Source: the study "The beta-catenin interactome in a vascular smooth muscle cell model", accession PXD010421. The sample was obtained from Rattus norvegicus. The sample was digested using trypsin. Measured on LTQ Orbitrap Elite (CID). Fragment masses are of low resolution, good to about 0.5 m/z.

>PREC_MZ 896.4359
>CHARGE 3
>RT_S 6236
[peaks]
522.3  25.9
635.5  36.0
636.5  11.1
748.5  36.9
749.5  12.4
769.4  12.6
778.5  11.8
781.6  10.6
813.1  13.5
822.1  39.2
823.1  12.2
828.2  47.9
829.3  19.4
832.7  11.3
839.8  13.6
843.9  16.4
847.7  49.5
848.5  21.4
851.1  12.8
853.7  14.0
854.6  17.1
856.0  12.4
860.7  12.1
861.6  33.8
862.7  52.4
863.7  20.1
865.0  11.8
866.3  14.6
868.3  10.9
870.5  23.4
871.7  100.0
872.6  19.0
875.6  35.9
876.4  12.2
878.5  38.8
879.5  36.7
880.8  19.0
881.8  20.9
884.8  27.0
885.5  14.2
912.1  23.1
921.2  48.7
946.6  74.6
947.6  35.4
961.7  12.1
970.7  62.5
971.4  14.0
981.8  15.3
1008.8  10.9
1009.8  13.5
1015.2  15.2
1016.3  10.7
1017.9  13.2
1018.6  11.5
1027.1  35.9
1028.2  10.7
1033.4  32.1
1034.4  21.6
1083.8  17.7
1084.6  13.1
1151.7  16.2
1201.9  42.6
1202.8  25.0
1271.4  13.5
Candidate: (cam)-IYSHDGTDSPPDANDVVVILNNFK 0.15; else IYSH(cam)DGTDSPPDANDVVVILNNFK 0.15; else something unlisted 0.70
Measured neutral mass: 2686.286 Da
Annotated peaks, taking the likeliest candidate: y4 = 522.3 | y5 = 635.5 | y5+i = 636.5 | y6 = 748.5 | y6+i = 749.5 | b15(2+) = 822.1 | y15(2+) = 828.2 | y7 = 847.7 | y7+i = 848.5 | y16(2+) or b16(2+) = 871.7 | b17(2+) = 921.2 | y8 = 946.6 | y8+i = 947.6 | b18(2+) = 970.7 | b19(2+) = 1027.1 | b9 = 1033.4 | b9+i = 1034.4 | b20(2+) = 1083.8 | b23(2+) = 1271.4